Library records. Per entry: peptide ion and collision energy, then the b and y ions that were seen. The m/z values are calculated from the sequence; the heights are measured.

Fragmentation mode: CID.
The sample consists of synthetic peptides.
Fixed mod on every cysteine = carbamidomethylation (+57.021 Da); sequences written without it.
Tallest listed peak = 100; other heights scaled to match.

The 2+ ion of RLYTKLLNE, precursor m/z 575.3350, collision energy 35
(262.103 47.0) y2
(270.192 9.0) b2
(331.703 1.0) b5^2+
(375.187 13.0) y3
(388.245 14.0) b6^2+
(433.256 24.0) b3
(444.787 28.0) b7^2+
(488.271 14.0) y4
(497.284 8.0) y8^2+
(501.808 33.0) b8^2+
(534.303 34.0) b4
(616.366 6.0) y5
(662.398 41.0) b5
(717.414 8.0) y6
(775.482 59.0) b6
(880.477 3.0) y7
(888.567 100.0) b7
(993.562 4.0) y8
(1002.609 1.0) b8

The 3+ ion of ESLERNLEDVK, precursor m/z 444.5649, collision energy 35
(147.113 7.0) y1
(217.082 2.0) b2
(245.629 5.0) y4^2+
(246.181 3.0) y2
(308.158 8.0) b5^2+
(330.166 3.0) b3
(359.193 43.0) y6^2+
(361.208 2.0) y3
(365.180 9.0) b6^2+
(421.722 7.0) b7^2+
(437.243 1.0) y7^2+
(459.209 3.0) b4
(486.243 22.0) b8^2+
(490.251 56.0) y4
(501.764 13.0) y8^2+
(543.757 100.0) b9^2+
(558.306 2.0) y9^2+
(593.291 10.0) b10^2+
(601.822 36.0) y10^2+
(603.335 3.0) y5
(615.310 87.0) b5
(717.378 12.0) y6
(729.353 8.0) b6
(842.437 3.0) b7
(971.479 3.0) b8

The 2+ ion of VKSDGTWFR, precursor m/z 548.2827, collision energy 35
(175.119 3.0) y1
(228.171 21.0) b2
(315.203 6.0) b3
(391.185 5.0) y6^2+
(434.701 100.0) y7^2+
(487.251 17.0) b5
(498.749 1.0) y8^2+
(781.363 34.0) y6
(868.395 78.0) y7
(921.446 2.0) b8

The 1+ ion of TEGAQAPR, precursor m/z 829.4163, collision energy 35
(272.172 4.0) y2
(288.119 1.0) b3
(343.209 3.0) y3
(359.156 1.0) b4
(471.267 2.0) y4
(487.215 2.0) b5
(542.305 1.0) y5
(558.252 5.0) b6
(599.326 100.0) y6
(728.369 2.0) y7

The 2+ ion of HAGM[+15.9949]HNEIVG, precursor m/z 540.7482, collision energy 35
(175.108 1.0) y2
(209.103 2.0) b2
(332.635 2.0) b6^2+
(397.156 36.0) b7^2+
(413.160 1.0) b4
(453.698 100.0) b8^2+
(503.232 65.0) b9^2+
(531.277 3.0) y5
(550.219 2.0) b5
(664.262 1.0) b6
(793.305 4.0) b7
(872.393 2.0) y8
(906.389 7.0) b8

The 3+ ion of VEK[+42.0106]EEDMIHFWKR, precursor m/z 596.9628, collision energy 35
(229.118 6.0) b2
(387.214 3.0) y5^2+
(399.224 7.0) b3
(443.756 3.0) y6^2+
(489.293 3.0) y3
(509.276 9.0) y7^2+
(528.266 2.0) b4
(566.790 5.0) y8^2+
(577.263 2.0) b9^2+
(631.311 11.0) y9^2+
(636.362 3.0) y4
(650.798 1.0) b10^2+
(695.832 23.0) y10^2+
(772.336 4.0) b6
(773.421 5.0) y5
(780.885 100.0) y11^2+
(845.406 18.0) y12^2+
(1017.545 1.0) y7

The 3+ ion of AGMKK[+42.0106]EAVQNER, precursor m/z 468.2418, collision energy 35
(175.119 4.0) y1
(260.106 1.0) b3
(273.635 9.0) y4^2+
(304.162 4.0) y2
(323.169 14.0) y5^2+
(344.178 7.0) b6^2+
(358.688 4.0) y6^2+
(379.697 46.0) b7^2+
(418.204 31.0) y3
(429.231 60.0) b8^2+
(493.260 24.0) b9^2+
(508.262 2.0) y8^2+
(546.263 100.0) y4
(550.282 3.0) b10^2+
(558.307 4.0) b5
(572.309 7.0) y9^2+
(614.803 3.0) b11^2+
(637.830 10.0) y10^2+
(645.331 24.0) y5
(666.340 9.0) y11^2+
(687.349 9.0) b6
(716.369 5.0) y6
(758.387 28.0) b7
(857.455 7.0) b8

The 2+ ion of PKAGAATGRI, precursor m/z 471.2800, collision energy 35
(226.155 27.0) b2
(288.203 1.0) y2
(297.192 12.0) b3
(299.171 1.0) b7^2+
(323.188 1.0) y7^2+
(327.682 2.0) b8^2+
(345.224 5.0) y3
(354.214 3.0) b4
(405.733 9.0) b9^2+
(422.754 31.0) y9^2+
(425.251 16.0) b5
(446.272 8.0) y4
(496.288 3.0) b6
(517.309 14.0) y5
(588.346 5.0) y6
(597.336 3.0) b7
(645.368 26.0) y7
(716.405 100.0) y8
(844.500 1.0) y9

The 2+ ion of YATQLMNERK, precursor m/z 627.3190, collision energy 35
(235.108 9.3) b2
(303.214 21.3) y2
(336.155 6.7) b3
(395.716 2.7) y6^2+
(432.257 5.3) y3
(459.745 10.7) y7^2+
(464.214 10.7) b4
(510.269 100.0) y8^2+
(546.299 53.3) y4
(554.266 2.7) b9^2+
(577.298 12.0) b5
(677.340 54.7) y5
(708.339 4.0) b6
(790.424 52.0) y6
(822.381 1.3) b7
(918.483 20.0) y7
(951.424 9.3) b8
(1019.530 17.3) y8
(1090.567 1.3) y9
(1107.525 12.0) b9

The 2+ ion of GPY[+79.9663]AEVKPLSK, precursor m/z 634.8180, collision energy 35
(234.145 10.0) y2
(347.229 2.0) y3
(398.111 35.0) b3
(444.282 97.0) y4
(469.148 33.0) b4
(518.249 2.0) b9^2+
(557.781 7.0) y9^2+
(561.765 3.0) b10^2+
(572.377 100.0) y5
(598.191 40.0) b5
(606.307 15.0) y10^2+
(671.445 49.0) y6
(697.259 96.0) b6
(800.488 27.0) y7
(825.354 29.0) b7
(871.525 26.0) y8
(1035.491 19.0) b9
(1114.554 7.0) y9
(1122.523 10.0) b10

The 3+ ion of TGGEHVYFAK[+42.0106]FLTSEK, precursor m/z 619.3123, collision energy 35
(276.155 3.0) y2
(289.163 1.0) y5^2+
(345.140 3.0) b4
(363.187 44.0) y3
(372.669 2.0) b7^2+
(446.203 8.0) b8^2+
(447.750 19.0) y7^2+
(464.235 59.0) y4
(482.199 9.0) b5
(483.269 16.0) y8^2+
(556.803 12.0) y9^2+
(566.775 100.0) b10^2+
(577.319 48.0) y5
(581.268 8.0) b6
(638.335 2.0) y10^2+
(640.309 61.0) b11^2+
(687.869 9.0) y11^2+
(696.851 59.0) b12^2+
(724.388 97.0) y6
(744.331 8.0) b7
(747.375 55.0) b13^2+
(790.891 5.0) b14^2+
(849.430 10.0) y14^2+
(855.412 15.0) b15^2+
(877.941 2.0) y15^2+
(891.400 13.0) b8
(894.493 22.0) y7
(962.437 12.0) b9
(965.530 7.0) y8
(1112.599 2.0) y9
(1132.542 12.0) b10
(1279.611 1.0) b11

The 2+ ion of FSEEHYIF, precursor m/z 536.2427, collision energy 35
(166.086 25.0) y1
(235.108 6.0) b2
(279.170 4.0) y2
(354.671 6.0) y5^2+
(364.150 2.0) b3
(397.161 4.0) b6^2+
(442.234 2.0) y3
(453.703 22.0) b7^2+
(462.709 2.0) y7^2+
(493.193 3.0) b4
(579.293 3.0) y4
(630.252 5.0) b5
(708.335 4.0) y5
(793.315 12.0) b6
(837.378 16.0) y6
(906.399 100.0) b7
(924.410 6.0) y7

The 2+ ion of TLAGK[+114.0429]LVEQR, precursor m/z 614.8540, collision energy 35
(175.119 1.0) y1
(215.139 5.0) b2
(286.176 4.0) b3
(303.178 16.0) y2
(343.198 1.0) b4
(399.248 1.0) b7^2+
(432.220 34.0) y3
(443.759 6.0) y6^2+
(472.270 13.0) y7^2+
(507.788 100.0) y8^2+
(531.289 21.0) y4
(564.330 9.0) y9^2+
(585.336 13.0) b5
(644.373 24.0) y5
(698.420 9.0) b6
(797.488 21.0) b7
(886.510 5.0) y6
(926.531 10.0) b8
(943.532 16.0) y7
(1014.569 14.0) y8
(1054.589 5.0) b9

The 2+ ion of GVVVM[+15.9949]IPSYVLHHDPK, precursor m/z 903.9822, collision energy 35
(256.166 2.0) b3
(355.234 3.0) b4
(359.193 3.0) y3
(496.251 7.0) y4
(502.269 9.0) b5
(504.767 3.0) y8^2+
(548.283 1.0) y9^2+
(596.809 2.0) y10^2+
(615.353 16.0) b6
(633.310 6.0) y5
(653.351 5.0) y11^2+
(656.360 1.0) b12^2+
(712.406 18.0) b7
(726.869 6.0) y12^2+
(746.394 8.0) y6
(776.403 15.0) y13^2+
(782.403 15.0) b14^2+
(799.438 4.0) b8
(825.937 4.0) y14^2+
(830.929 6.0) b15^2+
(845.463 11.0) y7
(875.471 9.0) y15^2+
(962.502 2.0) b9
(1008.526 2.0) y8
(1061.570 5.0) b10
(1095.558 5.0) y9
(1174.654 11.0) b11
(1192.611 100.0) y10
(1305.695 17.0) y11
(1311.713 10.0) b12
(1448.772 6.0) b13
(1452.730 8.0) y12
(1551.799 2.0) y13
(1563.799 83.0) b14